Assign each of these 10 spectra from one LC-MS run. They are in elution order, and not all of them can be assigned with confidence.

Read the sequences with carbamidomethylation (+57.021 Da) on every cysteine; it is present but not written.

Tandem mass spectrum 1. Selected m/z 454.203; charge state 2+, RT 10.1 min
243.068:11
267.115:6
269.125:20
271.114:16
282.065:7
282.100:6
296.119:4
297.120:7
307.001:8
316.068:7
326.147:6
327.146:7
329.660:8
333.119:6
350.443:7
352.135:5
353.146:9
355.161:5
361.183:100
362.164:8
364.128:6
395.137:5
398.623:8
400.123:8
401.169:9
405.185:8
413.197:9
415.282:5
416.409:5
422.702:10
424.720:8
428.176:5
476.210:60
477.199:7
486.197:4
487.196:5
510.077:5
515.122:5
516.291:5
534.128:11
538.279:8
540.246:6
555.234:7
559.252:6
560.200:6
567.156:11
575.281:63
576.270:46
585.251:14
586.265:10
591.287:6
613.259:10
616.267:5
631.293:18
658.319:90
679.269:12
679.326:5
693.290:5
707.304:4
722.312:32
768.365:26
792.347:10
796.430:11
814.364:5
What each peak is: 269.125 = b3-CH4SO+, 333.119 = b3+, 353.146 = y6-NH3++, 361.183 = y3+, 401.169 = int(VDGE), 476.210 = y4+, 575.281 = y5+, 658.319 = y6-CH4SO+, 722.312 = y6+
Leading candidate: GQM(+15.99)VDGER (99%)

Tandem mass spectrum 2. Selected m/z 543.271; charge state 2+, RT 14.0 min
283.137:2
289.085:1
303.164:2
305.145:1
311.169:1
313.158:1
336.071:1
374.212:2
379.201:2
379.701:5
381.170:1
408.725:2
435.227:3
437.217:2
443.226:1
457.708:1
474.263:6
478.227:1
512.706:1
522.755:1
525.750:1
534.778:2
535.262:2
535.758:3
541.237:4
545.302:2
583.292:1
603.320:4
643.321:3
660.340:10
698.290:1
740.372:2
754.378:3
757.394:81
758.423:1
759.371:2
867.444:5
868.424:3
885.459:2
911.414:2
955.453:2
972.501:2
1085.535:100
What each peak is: 408.725 = y7++, 474.263 = y4+, 541.237 = b5+, 545.302 = y5+, 660.340 = y6+, 911.414 = b9+, 1085.535 = precursor+
Leading candidate: GPDRDAGLER (90%)

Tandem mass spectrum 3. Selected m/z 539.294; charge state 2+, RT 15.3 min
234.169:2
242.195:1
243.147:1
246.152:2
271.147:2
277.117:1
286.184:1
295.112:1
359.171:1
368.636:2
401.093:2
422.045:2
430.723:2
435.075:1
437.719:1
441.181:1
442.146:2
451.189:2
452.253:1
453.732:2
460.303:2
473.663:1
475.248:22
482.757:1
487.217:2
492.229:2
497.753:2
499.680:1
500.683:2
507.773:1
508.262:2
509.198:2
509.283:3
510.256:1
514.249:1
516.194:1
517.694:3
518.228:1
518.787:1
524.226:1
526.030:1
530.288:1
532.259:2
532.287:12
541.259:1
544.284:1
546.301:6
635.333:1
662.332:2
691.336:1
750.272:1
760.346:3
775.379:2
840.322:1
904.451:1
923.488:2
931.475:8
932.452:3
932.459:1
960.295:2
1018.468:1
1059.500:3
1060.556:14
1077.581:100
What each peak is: 242.195 = a2+, 286.184 = y2-NH3+, 530.288 = precursor-H2O++, 532.287 = b4+, 546.301 = y4+, 775.379 = b6+, 904.451 = y7-NH3+, 931.475 = b7+, 1077.581 = precursor+
Leading candidate: RLFDENRK (90%)

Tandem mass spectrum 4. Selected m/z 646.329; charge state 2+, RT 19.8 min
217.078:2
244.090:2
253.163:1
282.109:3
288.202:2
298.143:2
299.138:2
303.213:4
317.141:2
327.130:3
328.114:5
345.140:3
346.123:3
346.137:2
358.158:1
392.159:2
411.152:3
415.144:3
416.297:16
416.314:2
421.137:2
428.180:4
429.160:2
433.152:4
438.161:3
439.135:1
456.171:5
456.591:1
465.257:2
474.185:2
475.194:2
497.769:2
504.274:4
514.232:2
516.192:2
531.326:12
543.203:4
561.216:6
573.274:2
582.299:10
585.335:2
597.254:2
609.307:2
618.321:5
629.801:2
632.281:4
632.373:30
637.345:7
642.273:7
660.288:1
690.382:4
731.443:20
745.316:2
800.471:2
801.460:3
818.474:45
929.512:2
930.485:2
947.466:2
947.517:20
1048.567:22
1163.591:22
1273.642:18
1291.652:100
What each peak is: 244.090 = b3+, 303.213 = y2+, 327.130 = b4-H2O+, 328.114 = int(DTE-H2O), 345.140 = b4+, 346.123 = int(DTE), 416.297 = y3+, 456.171 = b5-H2O+, 465.257 = y8-H2O++, 474.185 = b5+, 531.326 = y4+, 543.203 = b6-H2O+, 561.216 = b6+, 573.274 = b11++, 582.299 = y10++, 609.307 = y11-NH3++, 632.373 = y5+, 642.273 = b7-H2O+, 660.288 = b7+, 731.443 = y6+, 800.471 = y7-H2O+, 818.474 = y7+, 929.512 = y8-H2O+, 930.485 = y8-NH3+, 947.517 = y8+, 1048.567 = y9+, 1163.591 = y10+, 1291.652 = precursor+
Leading candidate: GADTESVTDLRK (99%)

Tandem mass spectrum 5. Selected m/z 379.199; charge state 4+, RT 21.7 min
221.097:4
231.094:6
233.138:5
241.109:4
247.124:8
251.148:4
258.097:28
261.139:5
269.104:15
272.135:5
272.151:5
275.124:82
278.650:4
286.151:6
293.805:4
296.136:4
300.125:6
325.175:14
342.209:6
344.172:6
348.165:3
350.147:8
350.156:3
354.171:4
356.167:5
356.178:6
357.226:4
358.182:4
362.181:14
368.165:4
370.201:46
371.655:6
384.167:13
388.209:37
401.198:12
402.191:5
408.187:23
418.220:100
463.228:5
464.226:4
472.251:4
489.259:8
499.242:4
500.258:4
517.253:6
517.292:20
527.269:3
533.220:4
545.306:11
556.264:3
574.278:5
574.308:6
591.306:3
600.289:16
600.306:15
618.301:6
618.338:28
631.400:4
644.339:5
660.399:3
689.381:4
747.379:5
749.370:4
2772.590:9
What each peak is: 251.148 = y4++
Leading candidate: SQPNALTVMAWAPK (55%)
Likely co-fragmented peptide: HHIETVWGR (3+, m/z 378.86): 275.124 = b2+, 388.209 = b3+, 418.220 = y3+, 517.253 = b4+, 517.292 = y4+, 618.301 = b5+, 618.338 = y5+, 747.379 = y6+

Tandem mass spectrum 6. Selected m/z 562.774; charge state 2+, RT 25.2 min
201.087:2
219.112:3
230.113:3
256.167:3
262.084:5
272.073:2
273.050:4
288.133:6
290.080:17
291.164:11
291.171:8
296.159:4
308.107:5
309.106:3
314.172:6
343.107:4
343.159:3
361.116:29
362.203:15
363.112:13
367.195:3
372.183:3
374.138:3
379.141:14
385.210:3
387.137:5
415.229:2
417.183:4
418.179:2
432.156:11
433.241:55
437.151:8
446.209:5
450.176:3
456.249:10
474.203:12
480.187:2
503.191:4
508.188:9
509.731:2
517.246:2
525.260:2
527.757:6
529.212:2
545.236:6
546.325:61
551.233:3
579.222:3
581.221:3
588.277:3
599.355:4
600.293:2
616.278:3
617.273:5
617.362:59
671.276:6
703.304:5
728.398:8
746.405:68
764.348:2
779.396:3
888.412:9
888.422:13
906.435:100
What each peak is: 201.087 = int(EA), 219.112 = b2+, 230.113 = int(AAS), 256.167 = int(AIA), 262.084 = int(CE-CO), 272.073 = int(CE-H2O), 290.080 = int(CE), 291.164 = y3+, 296.159 = int(EAI-H2O), 308.107 = int(FC), 314.172 = int(EAI), 343.107 = int(CEA-H2O), 361.116 = int(CEA), 362.203 = y4+, 379.141 = b3+, 385.210 = int(EAIA), 415.229 = y5-H2O+, 433.241 = y5+, 437.151 = int(FCE), 474.203 = int(CEAI), 508.188 = b4+, 546.325 = y6+, 579.222 = b5+, 599.355 = y7-H2O+, 617.362 = y7+, 728.398 = y8-H2O+, 746.405 = y8+, 888.422 = y9-H2O+, 906.435 = y9+
Leading candidate: AFCEAIAASGK (99%)

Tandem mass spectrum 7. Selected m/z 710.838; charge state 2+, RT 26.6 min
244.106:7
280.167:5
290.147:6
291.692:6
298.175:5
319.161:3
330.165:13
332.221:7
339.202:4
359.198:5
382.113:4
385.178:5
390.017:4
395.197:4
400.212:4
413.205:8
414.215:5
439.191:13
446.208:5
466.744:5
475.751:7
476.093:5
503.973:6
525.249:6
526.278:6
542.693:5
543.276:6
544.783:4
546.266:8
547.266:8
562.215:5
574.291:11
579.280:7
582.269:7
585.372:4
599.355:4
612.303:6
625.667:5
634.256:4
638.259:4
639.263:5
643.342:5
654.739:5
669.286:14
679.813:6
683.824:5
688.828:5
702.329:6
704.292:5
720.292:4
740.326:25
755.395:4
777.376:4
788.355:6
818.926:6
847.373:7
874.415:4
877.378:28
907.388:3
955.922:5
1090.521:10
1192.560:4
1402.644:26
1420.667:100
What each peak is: 290.147 = y2+, 330.165 = b3+, 413.205 = b4-H2O+, 439.191 = y7++, 526.278 = b5-H2O+, 546.266 = y9++, 669.286 = y5+, 702.329 = precursor-NH3++, 740.326 = y6+, 877.378 = y7+, 1192.560 = y10+, 1420.667 = precursor+
Leading candidate: DLTTLHASYEDR (99%)

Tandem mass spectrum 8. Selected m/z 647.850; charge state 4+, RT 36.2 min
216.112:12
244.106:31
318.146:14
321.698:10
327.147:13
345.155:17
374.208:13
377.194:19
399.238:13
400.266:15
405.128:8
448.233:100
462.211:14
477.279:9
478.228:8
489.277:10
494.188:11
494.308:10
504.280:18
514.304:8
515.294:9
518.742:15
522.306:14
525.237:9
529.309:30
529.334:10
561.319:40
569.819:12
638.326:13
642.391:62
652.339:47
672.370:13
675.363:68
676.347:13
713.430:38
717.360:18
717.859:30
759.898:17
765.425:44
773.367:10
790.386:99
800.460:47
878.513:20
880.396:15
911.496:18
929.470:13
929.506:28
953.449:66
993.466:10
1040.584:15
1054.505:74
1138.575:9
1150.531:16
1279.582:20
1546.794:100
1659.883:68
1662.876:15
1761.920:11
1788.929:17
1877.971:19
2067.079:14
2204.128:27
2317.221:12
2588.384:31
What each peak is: 321.698 = y5++, 399.238 = int(LER), 400.266 = y3+, 494.308 = a5+, 522.306 = b5+, 529.309 = y4+, 561.319 = b6-H2O+, 642.391 = y5+, 713.430 = y6+, 717.360 = b15++, 717.859 = b15++ iso1, 800.460 = y7+, 911.496 = y8-H2O+, 929.470 = b19-H2O++, 929.506 = y8+, 1546.794 = b16+, 1659.883 = b17+, 1788.929 = b18+, 2067.079 = y20+, 2204.128 = y21+, 2317.221 = y22+, 2588.384 = precursor+
Leading candidate: SLALHGGPSGVRDEGLLESALERPK (90%)

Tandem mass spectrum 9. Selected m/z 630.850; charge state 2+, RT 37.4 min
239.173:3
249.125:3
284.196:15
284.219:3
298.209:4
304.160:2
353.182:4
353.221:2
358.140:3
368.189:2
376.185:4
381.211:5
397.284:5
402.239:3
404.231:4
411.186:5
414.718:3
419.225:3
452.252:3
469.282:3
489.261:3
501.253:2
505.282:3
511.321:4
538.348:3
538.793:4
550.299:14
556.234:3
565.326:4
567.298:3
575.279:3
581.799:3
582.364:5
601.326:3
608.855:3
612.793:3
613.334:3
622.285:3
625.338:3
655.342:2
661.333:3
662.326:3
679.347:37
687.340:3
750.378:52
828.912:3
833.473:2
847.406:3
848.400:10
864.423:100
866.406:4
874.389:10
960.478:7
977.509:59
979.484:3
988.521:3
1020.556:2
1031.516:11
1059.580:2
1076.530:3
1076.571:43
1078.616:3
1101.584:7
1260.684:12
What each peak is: 284.196 = b3+, 304.160 = y2+, 376.185 = int(EFV), 397.284 = b4+, 489.261 = y8++, 511.321 = b5+, 538.793 = y9++, 550.299 = y4+, 565.326 = b6-NH3+, 582.364 = b6+, 661.333 = y5-H2O+, 662.326 = y5-NH3+, 679.347 = y5+, 750.378 = y6+, 847.406 = y7-NH3+, 864.423 = y7+, 960.478 = y8-NH3+, 977.509 = y8+, 1076.571 = y9+
Leading candidate: AIVLNAEFVER (99%)

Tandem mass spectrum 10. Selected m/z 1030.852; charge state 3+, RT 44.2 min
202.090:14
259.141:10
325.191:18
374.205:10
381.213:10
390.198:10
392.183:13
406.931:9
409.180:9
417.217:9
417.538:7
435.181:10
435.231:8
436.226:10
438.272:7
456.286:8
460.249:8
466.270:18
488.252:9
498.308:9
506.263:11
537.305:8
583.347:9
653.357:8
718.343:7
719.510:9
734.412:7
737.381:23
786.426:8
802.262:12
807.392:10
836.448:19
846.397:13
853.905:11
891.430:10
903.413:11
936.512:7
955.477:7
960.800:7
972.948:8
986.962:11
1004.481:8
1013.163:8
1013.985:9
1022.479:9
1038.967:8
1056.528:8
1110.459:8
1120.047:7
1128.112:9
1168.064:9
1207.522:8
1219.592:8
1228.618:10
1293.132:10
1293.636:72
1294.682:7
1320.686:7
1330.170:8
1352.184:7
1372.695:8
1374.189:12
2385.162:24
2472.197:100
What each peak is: 417.217 = b4-H2O+, 435.231 = b4+, 466.270 = y4+, 488.252 = b5-H2O+, 506.263 = b5+, 537.305 = y5+, 737.381 = y7+, 836.448 = y8+, 1293.132 = y24++, 2385.162 = y22+, 2472.197 = y23+
Leading candidate: ALYSAISNAENNHNLDIDSLVVAEAYVGK (90%)

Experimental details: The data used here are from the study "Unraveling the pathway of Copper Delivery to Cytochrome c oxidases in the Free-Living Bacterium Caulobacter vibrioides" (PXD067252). Species of origin: Caulobacter vibrioides NA1000. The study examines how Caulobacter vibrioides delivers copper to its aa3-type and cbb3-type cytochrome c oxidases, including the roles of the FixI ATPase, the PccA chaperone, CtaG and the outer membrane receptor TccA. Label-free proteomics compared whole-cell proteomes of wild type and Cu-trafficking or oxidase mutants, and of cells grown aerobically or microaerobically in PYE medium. The sample: strain: NA1000; material: whole cells. The enzyme used for digestion was trypsin. For these measurements the instrument was timsTOF Pro.